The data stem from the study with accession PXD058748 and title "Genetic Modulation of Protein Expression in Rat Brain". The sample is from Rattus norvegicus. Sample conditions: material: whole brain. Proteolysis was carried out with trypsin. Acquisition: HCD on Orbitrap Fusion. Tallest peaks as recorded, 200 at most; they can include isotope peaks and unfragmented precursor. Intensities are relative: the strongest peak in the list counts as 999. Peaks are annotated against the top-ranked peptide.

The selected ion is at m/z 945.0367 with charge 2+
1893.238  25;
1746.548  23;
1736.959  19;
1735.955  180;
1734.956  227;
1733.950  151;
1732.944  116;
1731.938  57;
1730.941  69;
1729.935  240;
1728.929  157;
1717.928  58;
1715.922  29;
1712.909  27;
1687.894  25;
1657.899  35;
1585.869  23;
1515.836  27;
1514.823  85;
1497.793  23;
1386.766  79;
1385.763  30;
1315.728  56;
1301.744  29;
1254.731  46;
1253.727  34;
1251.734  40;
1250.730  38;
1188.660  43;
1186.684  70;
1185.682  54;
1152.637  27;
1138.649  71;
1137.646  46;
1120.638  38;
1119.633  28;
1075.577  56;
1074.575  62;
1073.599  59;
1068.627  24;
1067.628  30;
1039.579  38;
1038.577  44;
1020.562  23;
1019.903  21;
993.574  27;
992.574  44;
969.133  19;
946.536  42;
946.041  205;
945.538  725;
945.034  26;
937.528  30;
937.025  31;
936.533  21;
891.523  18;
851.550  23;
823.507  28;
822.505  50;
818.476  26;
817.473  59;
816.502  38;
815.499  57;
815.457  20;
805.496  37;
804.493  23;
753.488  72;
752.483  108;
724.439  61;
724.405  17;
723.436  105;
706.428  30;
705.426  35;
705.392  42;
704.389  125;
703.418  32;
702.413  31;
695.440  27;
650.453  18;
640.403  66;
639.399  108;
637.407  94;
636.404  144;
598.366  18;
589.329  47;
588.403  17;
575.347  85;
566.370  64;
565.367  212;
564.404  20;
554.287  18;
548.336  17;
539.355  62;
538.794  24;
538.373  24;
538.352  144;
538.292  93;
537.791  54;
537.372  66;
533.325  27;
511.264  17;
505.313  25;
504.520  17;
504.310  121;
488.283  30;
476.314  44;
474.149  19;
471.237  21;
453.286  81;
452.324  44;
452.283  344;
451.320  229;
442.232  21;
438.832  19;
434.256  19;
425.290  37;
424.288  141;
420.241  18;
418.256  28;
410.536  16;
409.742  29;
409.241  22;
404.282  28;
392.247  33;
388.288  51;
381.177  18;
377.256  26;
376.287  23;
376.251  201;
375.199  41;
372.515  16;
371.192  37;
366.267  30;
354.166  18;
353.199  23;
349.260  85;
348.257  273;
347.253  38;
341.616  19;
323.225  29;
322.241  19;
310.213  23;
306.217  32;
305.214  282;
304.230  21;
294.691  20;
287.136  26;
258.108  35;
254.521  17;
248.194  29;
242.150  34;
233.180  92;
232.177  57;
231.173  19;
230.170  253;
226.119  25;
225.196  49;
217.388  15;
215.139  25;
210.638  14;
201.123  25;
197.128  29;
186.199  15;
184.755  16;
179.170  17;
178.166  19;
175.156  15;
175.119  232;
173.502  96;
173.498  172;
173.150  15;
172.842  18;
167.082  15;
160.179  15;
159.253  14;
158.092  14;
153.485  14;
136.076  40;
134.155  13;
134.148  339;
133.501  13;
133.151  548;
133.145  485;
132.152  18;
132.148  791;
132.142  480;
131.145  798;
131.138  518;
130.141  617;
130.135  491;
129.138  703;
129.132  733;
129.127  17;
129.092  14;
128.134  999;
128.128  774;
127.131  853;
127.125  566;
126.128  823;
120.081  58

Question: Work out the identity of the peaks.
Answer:
| m/z | ion |
|---|---|
| 128.134 | reporter |
| 127.131 | reporter |
| 126.128 | reporter |
| 131.145 | reporter |
| 132.148 | reporter |
| 128.128 | reporter |
| 129.132 | reporter |
| 129.138 | reporter |
| 130.141 | reporter |
| 127.125 | reporter |
| 133.151 | reporter |
| 131.138 | reporter |
| 130.135 | reporter |
| 133.145 | reporter |
| 132.142 | reporter |
| 134.148 | reporter |
| 305.214 | intact tag |
| 348.257 | a1 |
| 175.119 | y1 |
| 376.251 | b1 |
| 704.389 | b4 |
| 504.310 | b2 |
| 575.347 | b3 |
| 349.260 | a1 isotope |
| 1186.684 | y10 isotope |
| 1074.575 | b7 |
| 817.473 | b5 |
| 815.499 | y7 |
| 1075.577 | b7 isotope |
| 1185.682 | y10 |
| 589.329 | y5 |
| 476.314 | a2 |
| 705.392 | b4 isotope |
| 375.199 | y3 |
| 816.502 | y7 isotope |
| 371.192 | internal ELQ |
| 306.217 | intact tag isotope |
| 702.413 | y6 |
| 488.283 | y4 |
| 1385.763 | y12 |
| 287.136 | y2-NH3 |
| 818.476 | b5 isotope |
| 945.034 | precursor 2+ |
| 377.256 | b1 isotope |
| 505.313 | b2 isotope |
| 442.232 | internal QAEL |
| 132.152 | reporter |
| 129.127 | reporter |
| 158.092 | y1-NH3 |
| 134.155 | reporter |

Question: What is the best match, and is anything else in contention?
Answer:
#1 [+304.2071]-AQAELQELLTIAER - near certain, 99%

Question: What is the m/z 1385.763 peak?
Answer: The peak at m/z 1385.763 is assigned to y12, which represents the last 12 residues (AELQELLTIAER), charge 1+.

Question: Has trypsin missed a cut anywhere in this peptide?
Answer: None present.